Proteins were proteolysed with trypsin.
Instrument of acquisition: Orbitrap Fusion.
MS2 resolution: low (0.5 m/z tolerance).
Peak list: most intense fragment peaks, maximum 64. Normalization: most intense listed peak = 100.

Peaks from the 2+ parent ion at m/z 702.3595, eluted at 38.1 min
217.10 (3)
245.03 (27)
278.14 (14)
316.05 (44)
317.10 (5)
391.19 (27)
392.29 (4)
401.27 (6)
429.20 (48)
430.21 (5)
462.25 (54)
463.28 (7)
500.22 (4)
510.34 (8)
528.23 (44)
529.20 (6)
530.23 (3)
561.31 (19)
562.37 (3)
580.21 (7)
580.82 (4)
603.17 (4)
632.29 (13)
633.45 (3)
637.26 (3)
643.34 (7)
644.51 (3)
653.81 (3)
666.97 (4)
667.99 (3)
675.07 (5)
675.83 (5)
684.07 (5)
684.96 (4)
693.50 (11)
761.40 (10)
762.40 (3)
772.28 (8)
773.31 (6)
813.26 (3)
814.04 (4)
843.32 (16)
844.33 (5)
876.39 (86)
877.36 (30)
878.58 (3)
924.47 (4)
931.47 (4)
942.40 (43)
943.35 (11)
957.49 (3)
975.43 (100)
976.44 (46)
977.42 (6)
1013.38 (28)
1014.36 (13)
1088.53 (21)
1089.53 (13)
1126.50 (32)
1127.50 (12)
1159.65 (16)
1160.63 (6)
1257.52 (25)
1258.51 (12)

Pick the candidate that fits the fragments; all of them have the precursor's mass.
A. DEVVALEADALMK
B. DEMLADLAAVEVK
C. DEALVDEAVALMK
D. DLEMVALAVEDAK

It's C: DEALVDEAVALMK. Tally of matched b and y ions: 11 for A, 7 for B, 22 for C and 9 for D.

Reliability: 0.99
Assignments:
975.43 y9
876.39 y8
462.25 y4
429.20 b4
976.44 y9 13C
528.23 b5
316.05 b3
942.40 b9
1126.50 b11
877.36 y8 13C
1013.38 b10
391.19 y3
245.03 b2
1257.52 b12
1088.53 y10
561.31 y5
843.32 b8
1159.65 y11
278.14 y2
1014.36 b10 13C
1089.53 y10 13C
632.29 y6
1258.51 b12 13C
1127.50 b11 13C
693.50 prec-H2O^2+
943.35 b9 13C
761.40 y7
772.28 b7
510.34 b5-H2O
643.34 b6
463.28 y4 13C
580.21 y11^2+
529.20 b5 13C
1160.63 y11 13C
401.27 a4
430.21 b4 13C
844.33 b8 13C
500.22 a5
924.47 b9-H2O
392.29 y3 13C
633.45 y6 13C
562.37 y5 13C
217.10 a2
644.51 b6 13C
762.40 y7 13C
957.49 y9-H2O